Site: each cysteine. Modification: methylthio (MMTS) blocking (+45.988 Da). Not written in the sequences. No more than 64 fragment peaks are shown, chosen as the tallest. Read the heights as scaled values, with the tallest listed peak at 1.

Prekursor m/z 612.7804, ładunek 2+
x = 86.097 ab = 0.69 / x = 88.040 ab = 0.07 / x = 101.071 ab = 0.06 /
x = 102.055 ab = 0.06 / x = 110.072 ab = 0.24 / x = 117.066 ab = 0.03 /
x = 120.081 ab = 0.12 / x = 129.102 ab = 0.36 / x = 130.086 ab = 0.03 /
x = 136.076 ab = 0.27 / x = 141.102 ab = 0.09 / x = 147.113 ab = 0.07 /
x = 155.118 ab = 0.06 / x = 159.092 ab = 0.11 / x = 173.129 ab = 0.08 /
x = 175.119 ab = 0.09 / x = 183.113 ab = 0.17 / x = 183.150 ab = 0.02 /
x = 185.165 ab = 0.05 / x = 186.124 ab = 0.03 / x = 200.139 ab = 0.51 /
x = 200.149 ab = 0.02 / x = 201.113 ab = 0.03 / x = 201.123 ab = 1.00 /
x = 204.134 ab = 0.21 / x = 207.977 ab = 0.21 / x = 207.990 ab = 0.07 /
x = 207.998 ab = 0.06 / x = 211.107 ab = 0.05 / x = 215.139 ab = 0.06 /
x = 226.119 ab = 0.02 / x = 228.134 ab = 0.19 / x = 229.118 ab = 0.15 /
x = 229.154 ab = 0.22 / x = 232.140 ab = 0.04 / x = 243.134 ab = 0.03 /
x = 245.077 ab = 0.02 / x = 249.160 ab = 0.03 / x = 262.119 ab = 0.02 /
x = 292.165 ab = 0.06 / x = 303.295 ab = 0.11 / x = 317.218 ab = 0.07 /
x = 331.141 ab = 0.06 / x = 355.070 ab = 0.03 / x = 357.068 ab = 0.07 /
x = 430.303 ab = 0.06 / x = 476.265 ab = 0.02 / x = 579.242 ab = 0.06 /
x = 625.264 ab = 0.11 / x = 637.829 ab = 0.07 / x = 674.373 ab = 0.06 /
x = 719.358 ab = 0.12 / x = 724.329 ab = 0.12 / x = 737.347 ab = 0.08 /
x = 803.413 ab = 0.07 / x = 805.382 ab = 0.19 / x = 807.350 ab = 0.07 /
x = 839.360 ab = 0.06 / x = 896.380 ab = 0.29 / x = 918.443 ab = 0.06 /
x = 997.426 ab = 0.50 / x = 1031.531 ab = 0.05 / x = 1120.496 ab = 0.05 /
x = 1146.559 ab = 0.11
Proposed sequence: NLTGDVCAVMR
Confidence: confident
Modifications: only the fixed ones | Molecular formula: C48H85N15O16S3 | Theoretical neutral mass: 1223.5461 Da | Share of listed intensity explained: 33% | Cleavages seen: 7 of 10 | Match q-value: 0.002 | From protein: SWI/SNF complex subunit SMARCC1 (Smarcc1, P97496) | Precursor neutral mass: 1223.546 Da | Order not fixed by the main ion series: N1-L2, A8-M10
Ion assignments: 86.097 = immonium L/I | 88.040 = immonium D | 175.119 = y1 | 200.139 = a2 | 211.107 = b2-NH3 | 228.134 = b2 | 476.265 = y4 | 625.264 = y5 | 724.329 = y6 | 839.360 = y7 | 896.380 = y8 | 997.426 = y9

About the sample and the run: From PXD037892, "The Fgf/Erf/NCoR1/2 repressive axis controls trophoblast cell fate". Taxon: Mus musculus. Experimental condition: strain: TSGFP trophoblast stem cell line; material: trophoblast stem cells; genotype: Tbl1x-3xFlag overexpression; treatment: PD0325901; dose: 3 µM; extract: anti-FLAG co-immunoprecipitation of nuclear extract, on-bead digest; method: Q Exactive HF. The proteins underwent trypsin digestion. Fragmentation | HCD.